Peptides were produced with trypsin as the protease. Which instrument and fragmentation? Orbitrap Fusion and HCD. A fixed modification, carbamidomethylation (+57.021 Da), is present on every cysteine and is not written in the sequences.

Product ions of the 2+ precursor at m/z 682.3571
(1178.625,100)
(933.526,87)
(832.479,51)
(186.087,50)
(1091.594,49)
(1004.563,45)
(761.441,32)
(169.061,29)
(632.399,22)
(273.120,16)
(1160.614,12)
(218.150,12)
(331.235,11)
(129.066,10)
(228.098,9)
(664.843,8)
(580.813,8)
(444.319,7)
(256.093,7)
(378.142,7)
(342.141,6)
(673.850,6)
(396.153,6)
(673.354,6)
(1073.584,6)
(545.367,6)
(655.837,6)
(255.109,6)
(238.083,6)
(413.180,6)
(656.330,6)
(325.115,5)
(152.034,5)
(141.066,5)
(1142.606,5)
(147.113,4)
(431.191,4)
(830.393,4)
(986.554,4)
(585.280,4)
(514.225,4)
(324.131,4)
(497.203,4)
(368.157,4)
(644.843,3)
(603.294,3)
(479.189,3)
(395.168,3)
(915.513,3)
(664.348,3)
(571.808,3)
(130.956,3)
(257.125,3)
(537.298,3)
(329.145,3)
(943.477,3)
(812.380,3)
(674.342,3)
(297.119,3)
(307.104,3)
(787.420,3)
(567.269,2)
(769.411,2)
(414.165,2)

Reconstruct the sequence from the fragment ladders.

With a charge of 2+, the precursor at m/z 682.3571 amounts to 1362.700 Da as a neutral molecule.

In the y series, reading runs from the C-terminus and begins at water plus a proton (19.018):
y1 147.113: +128.095 = K
y2 218.150: +71.037 = A
y3 331.235: +113.085 = L/I
y4 444.319: +113.084 = L/I
y5 545.367: +101.048 = T
y6 632.399: +87.032 = S
y7 761.441: +129.042 = E
y8 832.479: +71.038 = A
y9 933.526: +101.047 = T
y10 1004.563: +71.037 = A
y11 1091.594: +87.031 = S
y12 1178.625: +87.031 = S
Remaining mass between the last y ion and MH+: 185.08 = perhaps A + N, or G + Q (order unknown)

b fragments, read from the N-terminus, starting with one proton (1.007):
b2 186.087: +185.080 = perhaps A + N, or G + Q (order unknown)
b3 273.120: +87.033 = S
b5 431.191: +158.071 = perhaps A + S, or G + T (order unknown)

These singly charged ions give only part of the sequence: [gap 185.080]SSATAESTLLAK. L is written for L/I.

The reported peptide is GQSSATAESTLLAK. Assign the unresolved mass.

The gap of 185.080 is GQ, calculated 185.080.
The whole peptide comes to 1362.699 Da, against 1362.700 measured.

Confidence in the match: 0.99
Marked peaks:
m/z 1178.625: y12
m/z 933.526: y9
m/z 832.479: y8
m/z 186.087: b2
m/z 1091.594: y11
m/z 1004.563: y10
m/z 761.441: y7
m/z 169.061: b2-NH3
m/z 632.399: y6
m/z 273.120: b3
m/z 1160.614: y12-H2O
m/z 218.150: y2
m/z 331.235: y3
m/z 580.813: y12-H2O++
m/z 444.319: y4
m/z 256.093: b3-NH3
m/z 342.141: b4-H2O
m/z 673.850: precursor-NH3++
m/z 673.354: precursor-H2O++
m/z 1073.584: y11-H2O
m/z 545.367: y5
m/z 255.109: b3-H2O
m/z 413.180: b5-H2O
m/z 147.113: y1
m/z 431.191: b5
m/z 986.554: y10-H2O
m/z 514.225: b6-H2O
m/z 644.843: y13-H2O++
m/z 915.513: y9-H2O
m/z 537.298: y11-H2O++
m/z 414.165: b5-NH3